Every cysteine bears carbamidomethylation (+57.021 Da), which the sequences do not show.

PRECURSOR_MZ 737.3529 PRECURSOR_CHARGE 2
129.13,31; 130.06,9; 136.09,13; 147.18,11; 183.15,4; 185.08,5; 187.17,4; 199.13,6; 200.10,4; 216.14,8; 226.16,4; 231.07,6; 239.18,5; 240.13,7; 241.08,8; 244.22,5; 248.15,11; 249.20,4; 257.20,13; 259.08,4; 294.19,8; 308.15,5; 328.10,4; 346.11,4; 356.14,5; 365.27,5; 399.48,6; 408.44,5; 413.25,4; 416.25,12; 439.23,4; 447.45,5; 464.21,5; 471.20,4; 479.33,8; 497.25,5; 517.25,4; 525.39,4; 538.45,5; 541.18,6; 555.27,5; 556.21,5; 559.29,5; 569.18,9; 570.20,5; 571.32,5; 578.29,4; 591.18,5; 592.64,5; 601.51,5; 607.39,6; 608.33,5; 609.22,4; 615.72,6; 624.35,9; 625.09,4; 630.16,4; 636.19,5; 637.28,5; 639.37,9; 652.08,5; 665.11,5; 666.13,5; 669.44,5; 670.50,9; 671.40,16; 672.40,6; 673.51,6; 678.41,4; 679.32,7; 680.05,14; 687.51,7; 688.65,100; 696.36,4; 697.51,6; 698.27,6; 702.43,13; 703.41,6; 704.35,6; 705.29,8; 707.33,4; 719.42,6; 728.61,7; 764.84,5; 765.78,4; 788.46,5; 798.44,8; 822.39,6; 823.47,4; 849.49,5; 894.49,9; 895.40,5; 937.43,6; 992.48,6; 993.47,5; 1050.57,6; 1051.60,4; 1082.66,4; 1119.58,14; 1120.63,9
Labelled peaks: y1-H2O+ (129.13) | y1+ (147.18) | b2-H2O+ (239.18) | b2-NH3+ (240.13) | b2+ (257.20) | y2+ (294.19) | y3+ (365.27) | b4-H3PO4+ (439.23) | y4+ (479.33) | y5+ (578.29) | a5+ or y11-H3PO4++ (624.35) | b6-H3PO4+ (669.44) | precursor-H3PO4++ (688.65) | y6+ (707.33) | b7-H3PO4+ (798.44) | y7+ (822.39) | y8+ (937.43) | y9+ (1050.57) | y9+ M+1 (1051.60) | b10-H3PO4+ (1082.66) | y10-H3PO4+ (1119.58) | y10-H3PO4+ M+1 (1120.63)
Assignment: KKS[Phospho]LDDEVNAFK - 99%
Mods: phosphorylation on S3 | Chemical formula: C61H101N16O24P | Explained intensity: 37% | Bonds covered: 10 of 11 | Residues the ladder does not order: none

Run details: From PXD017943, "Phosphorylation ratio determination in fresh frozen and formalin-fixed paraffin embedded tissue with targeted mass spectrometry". The sample was obtained from Homo sapiens. Experimental condition: material: fresh frozen brain tissue; clinical group: normal brain. These spectra were measured on Orbitrap Fusion Lumos. MS2 resolution: low (0.5 m/z tolerance).